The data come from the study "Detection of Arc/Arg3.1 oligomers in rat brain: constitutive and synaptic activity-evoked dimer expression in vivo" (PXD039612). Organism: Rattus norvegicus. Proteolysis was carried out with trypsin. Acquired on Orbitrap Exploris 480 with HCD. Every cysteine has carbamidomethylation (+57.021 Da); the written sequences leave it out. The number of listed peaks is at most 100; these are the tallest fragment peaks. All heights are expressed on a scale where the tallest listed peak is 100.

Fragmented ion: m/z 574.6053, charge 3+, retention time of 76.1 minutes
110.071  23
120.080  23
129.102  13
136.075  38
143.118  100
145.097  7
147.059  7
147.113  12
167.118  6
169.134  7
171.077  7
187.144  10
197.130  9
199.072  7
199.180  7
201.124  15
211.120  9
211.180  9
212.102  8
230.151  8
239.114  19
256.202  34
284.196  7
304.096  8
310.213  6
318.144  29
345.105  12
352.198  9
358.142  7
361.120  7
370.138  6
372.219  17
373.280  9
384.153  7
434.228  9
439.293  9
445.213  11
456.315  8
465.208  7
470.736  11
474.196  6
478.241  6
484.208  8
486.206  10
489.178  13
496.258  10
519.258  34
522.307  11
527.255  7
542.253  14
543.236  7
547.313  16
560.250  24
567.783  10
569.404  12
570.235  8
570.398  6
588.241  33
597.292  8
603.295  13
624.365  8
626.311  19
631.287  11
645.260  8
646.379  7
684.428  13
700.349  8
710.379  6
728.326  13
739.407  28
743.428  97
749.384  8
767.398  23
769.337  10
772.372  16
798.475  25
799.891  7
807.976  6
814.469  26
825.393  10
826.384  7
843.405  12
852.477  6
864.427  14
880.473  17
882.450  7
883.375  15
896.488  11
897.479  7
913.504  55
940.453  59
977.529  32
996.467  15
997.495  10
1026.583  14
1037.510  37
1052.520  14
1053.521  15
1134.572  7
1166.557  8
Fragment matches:
| m/z | ion |
|---|---|
| 120.080 | imm F |
| 129.102 | y1-H2O |
| 136.075 | imm Y |
| 147.113 | y1 |
| 304.096 | b2 |
| 361.120 | b3 |
| 470.736 | y7++ |
| 489.178 | b5 |
| 496.258 | y3 |
| 519.258 | y8++ |
| 560.250 | a6 |
| 567.783 | y9++ |
| 570.235 | b6-H2O |
| 588.241 | b6 |
| 631.287 | int PAFEW |
| 772.372 | y5 |
| 825.393 | y6-H2O |
| 826.384 | y6-NH3 |
| 843.405 | y6 |
| 940.453 | y7 |
| 1037.510 | y8 |
| 1134.572 | y9 |
Leading candidate: CE[+14.0157]GAGVPPPAFEWYK [90%]
Mods: methylation on E2 | Chemical formula: C81H112N18O22S | Calculated monoisotopic mass: 1720.7919 Da | Precursor mass error: +1.2 ppm | Explained intensity: 26% | Cleavages seen: 10 of 14 | From protein: Neuronal growth regulator 1 (Negr1, Q9Z0J8) | Position in protein: 239-253 | Species: Rattus norvegicus | Measured neutral mass: 1720.794 Da | Order taken from the database: C1-E2, A4-G5, F11-E12, W13-Y14